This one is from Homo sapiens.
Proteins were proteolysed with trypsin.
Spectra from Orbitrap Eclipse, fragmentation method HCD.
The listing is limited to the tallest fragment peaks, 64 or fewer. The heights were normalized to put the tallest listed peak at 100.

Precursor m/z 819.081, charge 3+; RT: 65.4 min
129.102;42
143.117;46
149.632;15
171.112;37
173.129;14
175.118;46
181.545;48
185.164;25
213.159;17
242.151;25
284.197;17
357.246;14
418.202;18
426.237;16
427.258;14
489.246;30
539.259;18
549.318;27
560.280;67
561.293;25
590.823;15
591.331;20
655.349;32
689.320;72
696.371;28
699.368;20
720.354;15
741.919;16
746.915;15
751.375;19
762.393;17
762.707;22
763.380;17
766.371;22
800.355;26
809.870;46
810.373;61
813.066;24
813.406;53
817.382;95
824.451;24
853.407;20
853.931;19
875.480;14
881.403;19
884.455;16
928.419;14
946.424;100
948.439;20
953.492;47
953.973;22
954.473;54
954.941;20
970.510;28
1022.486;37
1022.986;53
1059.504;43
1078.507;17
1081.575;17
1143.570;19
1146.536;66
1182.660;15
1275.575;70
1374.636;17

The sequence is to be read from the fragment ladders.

The precursor, m/z 819.081 with charge state 3+, has neutral mass 2454.221 Da.

With water plus a proton (19.018) as the starting point, the y ladder from the C-terminus reads:
y1 175.118: +156.100 = R
y3 418.202: +243.084 = perhaps D + Q, or E + N, or G + W (order unknown)
y4 489.246: +71.044 = A
y5 560.280: +71.034 = A
y6 689.320: +129.040 = E
y7 817.382: +128.062 = Q
y8 946.424: +129.042 = E
y9 1059.504: +113.080 = L/I
y10 1146.536: +87.032 = S
y11 1275.575: +129.039 = E
y12 1374.636: +99.061 = V
Last y ion to whole peptide (MH+): 1080.59 = an unread stretch

From the N-terminus, the b series, with one proton (1.007) as its origin:
b2 171.112: +170.105 = perhaps A + V, or G + L/I (order unknown)
b3 284.197: +113.085 = L/I
b5 549.318: +265.121 = perhaps H + Q (order unknown)
b6 696.371: +147.053 = F
b8 953.492: +257.121 = perhaps A + W, or E + K, or E + Q (order unknown)
b9 1081.575: +128.083 = K

The steps fix [170.105]L[265.121]F[257.121]KVESLEQEAA[243.084]R, where a mass stands for residues that they leave open. Read L as L or I.

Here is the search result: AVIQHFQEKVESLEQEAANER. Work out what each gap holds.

170.105 = AV (calculated 170.106)
265.121 = QH (calculated 265.117)
257.121 = QE (calculated 257.101)
243.084 = NE (calculated 243.086)
Peptide mass: 2454.214 Da (calculated).

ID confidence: 99%
Identified fragments: 143.117 = a2 | 171.112 = b2 | 175.118 = y1 | 185.164 = VI-CO internal | 213.159 = VI internal | 242.151 = IQ internal | 284.197 = b3 | 418.202 = y3 | 489.246 = y4 | 549.318 = b5 | 560.280 = y5 | 590.823 = b10(2+) | 655.349 = b11(2+) | 689.320 = y6 | 696.371 = b6 | 800.355 = y7-NH3 | 813.066 = precursor-H2O(3+) | 813.406 = precursor-NH3(3+) | 817.382 = y7 | 824.451 = b7 | 928.419 = y8-H2O | 946.424 = y8 | 953.492 = b8 | 953.973 = y16(2+) | 1022.486 = y17(2+) | 1022.986 = y17(2+) M+1 | 1059.504 = y9 | 1081.575 = b9 | 1146.536 = y10 | 1275.575 = y11 | 1374.636 = y12